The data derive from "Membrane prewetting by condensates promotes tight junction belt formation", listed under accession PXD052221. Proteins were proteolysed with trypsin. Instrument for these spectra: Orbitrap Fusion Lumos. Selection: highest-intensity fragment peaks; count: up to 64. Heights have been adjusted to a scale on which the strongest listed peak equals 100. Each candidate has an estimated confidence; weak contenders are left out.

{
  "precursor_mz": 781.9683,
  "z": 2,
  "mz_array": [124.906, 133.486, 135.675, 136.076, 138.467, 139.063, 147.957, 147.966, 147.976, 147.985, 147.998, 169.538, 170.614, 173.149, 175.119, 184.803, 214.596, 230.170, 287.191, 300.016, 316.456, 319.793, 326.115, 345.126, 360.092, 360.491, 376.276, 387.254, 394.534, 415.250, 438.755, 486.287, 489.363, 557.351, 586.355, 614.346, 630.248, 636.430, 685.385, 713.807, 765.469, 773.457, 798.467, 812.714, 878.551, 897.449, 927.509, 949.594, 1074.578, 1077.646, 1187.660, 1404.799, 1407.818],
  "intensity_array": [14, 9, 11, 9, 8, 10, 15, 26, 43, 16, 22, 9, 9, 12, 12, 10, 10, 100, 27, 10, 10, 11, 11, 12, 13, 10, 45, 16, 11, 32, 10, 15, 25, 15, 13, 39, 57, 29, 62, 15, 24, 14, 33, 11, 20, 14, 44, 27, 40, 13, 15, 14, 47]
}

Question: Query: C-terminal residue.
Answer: It is lysine (K).

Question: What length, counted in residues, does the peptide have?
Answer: The peptide is 10 residues long.

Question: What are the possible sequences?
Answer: [+229.1629]-GQAQAIEFLK[+229.1629]
Certainty: confident
Close rivals: none

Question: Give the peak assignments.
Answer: 376.276 y1, 489.363 y2, 636.430 y3, 765.469 y4, 878.551 y5, 949.594 y6, 1077.646 y7, 287.191 b1, 415.250 b2, 486.287 b3, 614.346 b4, 685.385 b5, 798.467 b6, 927.509 b7, 1074.578 b8, 1187.660 b9, 387.254 a2, 586.355 a4, 773.457 p-NH3 2+, 230.170 cleaved tag